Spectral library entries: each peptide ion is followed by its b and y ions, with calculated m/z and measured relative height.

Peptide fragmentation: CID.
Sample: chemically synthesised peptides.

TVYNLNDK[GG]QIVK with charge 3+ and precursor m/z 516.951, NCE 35
201.123 50 b2
359.265 20 y3
479.769 10 y7++
593.333 10 y9++
674.865 999 y10++
724.399 20 y11++

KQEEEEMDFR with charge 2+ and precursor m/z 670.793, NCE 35
257.161 20 b2
322.187 989 y2
386.203 20 b3
413.674 20 y6++
437.214 50 y3
515.246 30 b4
568.255 90 y4
606.745 40 y9++
644.289 40 b5
697.297 100 y5
773.331 50 b6
826.340 90 y6
904.372 20 b7
955.383 120 y7
1019.399 999 b8
1084.425 240 y8
1166.467 20 b9
1212.484 170 y9

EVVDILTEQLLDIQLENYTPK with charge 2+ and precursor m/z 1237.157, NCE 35
345.213 20 y3
443.214 20 b4
508.277 40 y4
556.298 50 b5
622.320 200 y5
667.354 20 y11++
669.382 60 b6
723.896 10 y12++
751.362 230 y6
770.429 70 b7
787.925 30 y13++
852.446 10 y14++
864.446 490 y7
899.472 120 b8
902.970 30 y15++
959.512 30 y16++
992.505 939 y8
1016.054 30 y17++
1027.531 190 b9
1073.568 30 y18++
1105.589 509 y9
1123.102 290 y19++
1140.615 529 b10
1172.636 70 y20++
1220.616 999 y10
1253.699 190 b11
1333.700 699 y11
1368.726 340 b12
1446.784 290 y12
1481.810 579 b13
1574.842 250 y13
1609.868 140 b14
1703.885 130 y14
1722.952 130 b15
1804.933 150 y15
1851.995 140 b16
1918.017 70 y16
1966.038 20 b17

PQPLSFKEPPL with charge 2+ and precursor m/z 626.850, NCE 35
226.119 200 b2
229.155 80 y2
326.207 150 y3
399.729 30 b7++
409.226 10 y7++
436.255 30 b4
455.250 20 y4
512.777 40 b9++
514.295 210 y9++
523.287 30 b5
561.303 190 b10++
578.324 30 y10++
583.345 100 y5
670.356 20 b6
730.413 60 y6
798.451 50 b7
817.445 90 y7
927.493 140 b8
930.529 20 y8
1024.546 40 b9
1027.582 999 y9
1121.599 10 b10

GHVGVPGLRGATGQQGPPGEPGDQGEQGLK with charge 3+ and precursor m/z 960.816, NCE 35
294.156 20 b3
351.178 20 b4
450.246 130 b5
631.341 10 y6
704.839 120 y14++
708.379 30 b15++
733.350 40 y15++
736.889 50 b16++
759.400 80 y7
785.416 40 b17++
862.453 20 b19++
873.505 10 b9
874.427 20 y8
926.974 310 b20++
931.448 10 y9
940.443 10 y19++
1004.472 10 y21++
1028.501 230 y10
1061.525 90 b23++
1082.522 10 y22++
1125.554 20 b24++
1139.065 10 y23++
1157.543 10 y11
1216.102 999 y25++
1218.586 40 b26++
1265.636 40 y26++
1282.615 20 b27++
1287.692 20 b14
1294.147 360 y27++
1311.618 40 y13
1343.681 230 y28++
1367.668 20 b29++
1408.670 30 y14
1415.750 30 b15
1465.692 30 y15
1472.772 40 b16

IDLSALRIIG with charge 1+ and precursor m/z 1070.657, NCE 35
769.457 50 b7
842.546 999 y8
882.541 20 b8
995.625 60 b9

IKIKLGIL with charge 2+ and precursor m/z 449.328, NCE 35
132.102 54 y1
242.186 127 b2
245.186 454 y2
298.728 18 b5++
327.239 36 b6++
355.270 36 b3
383.781 999 b7++
392.786 164 y7++
483.365 109 b4
596.449 54 b5
653.471 618 b6
656.471 509 y6
766.555 309 b7
784.565 36 y7

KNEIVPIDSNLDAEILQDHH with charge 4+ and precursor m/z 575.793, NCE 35
243.145 20 b2
293.136 80 y2
325.156 30 y5++
341.200 180 b6++
372.188 10 b3
381.698 50 y6++
397.742 60 b7++
408.163 40 y3
446.220 10 y7++
455.256 30 b8++
464.557 40 y12+++
481.738 40 y8++
485.272 280 b4
498.772 30 b9++
502.899 80 y13+++
536.221 100 y4
539.252 60 y9++
540.594 70 y14+++
555.793 10 b10++
584.340 999 b5
595.794 50 y10++
605.967 20 y16+++
612.335 40 b11++
649.305 160 y5
652.815 60 y11++
681.393 40 b6
696.331 250 y12++
724.690 10 y19+++
753.845 849 y13++
762.389 60 y6
794.477 30 b7
810.387 240 y14++
826.430 20 b15++
858.913 559 y15++
891.432 20 y7
962.469 20 y8

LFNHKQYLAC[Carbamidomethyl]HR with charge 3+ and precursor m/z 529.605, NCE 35
175.119 100 y1
236.608 29 y3++
261.160 128 b2
272.126 43 y4++
312.178 86 y2
320.682 14 b5++
328.668 86 y5++
375.203 71 b3
384.711 143 b6++
410.200 114 y6++
466.243 342 b7++
472.209 457 y3
474.229 71 y7++
512.262 500 b4
522.785 728 b8++
538.277 86 y8++
543.246 956 y4
558.303 157 b9++
606.806 385 y9++
638.319 71 b10++
640.357 128 b5
656.330 371 y5
663.828 999 y10++
706.848 214 b11++
737.362 342 y11++
768.415 71 b6
819.393 228 y6
931.478 71 b7
947.452 71 y7
1075.547 29 y8

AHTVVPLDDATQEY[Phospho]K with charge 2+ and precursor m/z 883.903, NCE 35
310.151 30 b3
390.142 50 y2
409.219 60 b4
508.288 270 b5
510.261 10 b10++
519.185 40 y3
581.737 10 y9++
605.341 30 b6
624.815 20 b12++
630.263 30 y10++
647.244 20 y4
689.336 10 b13++
718.425 30 b7
729.332 10 y12++
748.291 30 y5
779.855 20 y13++
810.851 50 b14++
819.328 150 y6
833.452 90 b8
848.385 50 y14++
934.355 120 y7
948.479 60 b9
1019.516 30 b10
1049.382 40 y8
1120.563 20 b11
1162.466 30 y9
1248.622 20 b12
1259.519 999 y10
1358.588 230 y11
1377.664 40 b13
1457.656 70 y12
1558.704 130 y13

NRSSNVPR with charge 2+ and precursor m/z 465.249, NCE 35
175.119 157 y1
223.111 22 b4++
243.145 67 y4++
271.151 101 b2
272.172 281 y2
280.133 22 b5++
330.177 999 y6++
358.183 67 b3
371.240 146 y3
378.193 34 b7++
408.228 123 y7++
445.215 123 b4
485.283 67 y4
559.258 135 b5
572.315 168 y5
658.327 517 b6
659.347 674 y6
755.379 135 b7

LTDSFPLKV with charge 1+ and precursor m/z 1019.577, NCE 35
330.166 10 b3
359.265 30 y3
417.198 20 b4
456.318 999 y4
564.266 60 b5
603.386 160 y5
661.319 50 b6
690.419 480 y6
774.403 130 b7
805.445 110 y7
902.498 240 b8
906.493 40 y8